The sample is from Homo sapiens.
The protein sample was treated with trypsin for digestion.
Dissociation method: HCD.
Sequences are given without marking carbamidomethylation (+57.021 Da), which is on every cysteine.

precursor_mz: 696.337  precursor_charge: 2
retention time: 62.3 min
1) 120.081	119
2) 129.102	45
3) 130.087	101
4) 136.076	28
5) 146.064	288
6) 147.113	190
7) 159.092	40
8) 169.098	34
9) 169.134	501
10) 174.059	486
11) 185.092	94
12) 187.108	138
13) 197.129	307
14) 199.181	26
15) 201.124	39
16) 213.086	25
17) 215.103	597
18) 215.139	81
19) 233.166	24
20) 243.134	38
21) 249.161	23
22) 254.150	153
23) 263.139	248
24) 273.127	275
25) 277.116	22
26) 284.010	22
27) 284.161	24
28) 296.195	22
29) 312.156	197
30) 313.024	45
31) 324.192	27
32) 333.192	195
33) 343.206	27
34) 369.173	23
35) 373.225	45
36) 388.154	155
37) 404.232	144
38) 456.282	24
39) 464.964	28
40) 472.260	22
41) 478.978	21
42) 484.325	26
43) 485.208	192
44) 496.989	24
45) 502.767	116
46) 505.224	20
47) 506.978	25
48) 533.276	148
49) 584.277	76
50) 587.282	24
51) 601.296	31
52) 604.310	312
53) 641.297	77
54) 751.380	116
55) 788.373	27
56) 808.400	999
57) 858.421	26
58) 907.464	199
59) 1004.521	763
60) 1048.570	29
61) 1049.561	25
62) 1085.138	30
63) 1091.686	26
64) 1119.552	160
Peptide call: (ac)-MVDPVGFAEAWK (very strong)
Mods: acetylation on the N-terminus
Formula: C65H94N14O18S
Monoisotopic mass: 1390.6591 Da
Bonds covered: 11 of 11
Protein: Breakpoint cluster region protein (BCR, P11274)
Protein's organism: Homo sapiens
Ion assignments: 147.11: y1, 333.19: y2, 404.23: y3, 533.28: y4, 604.31: y5, 751.38: y6, 808.40: y7, 907.46: y8, 1004.52: y9, 502.77: y9++, 1119.55: y10, 174.06: b1, 273.13: b2, 388.15: b3, 485.21: b4, 584.28: b5, 641.30: b6, 788.37: b7, 129.10: y1-H2O, 130.09: y1-NH3, 587.28: y5-NH3, 601.30: y11-NH3++, 146.06: a1, 169.13: int(PV-CO), 185.09: int(DP-CO), 187.11: int(VD-CO), 197.13: int(PV), 213.09: int(DP), 215.10: int(VD), 254.15: int(PVG), 312.16: int(VDP), 472.26: int(PVGFA), 120.08: F immonium, 159.09: W immonium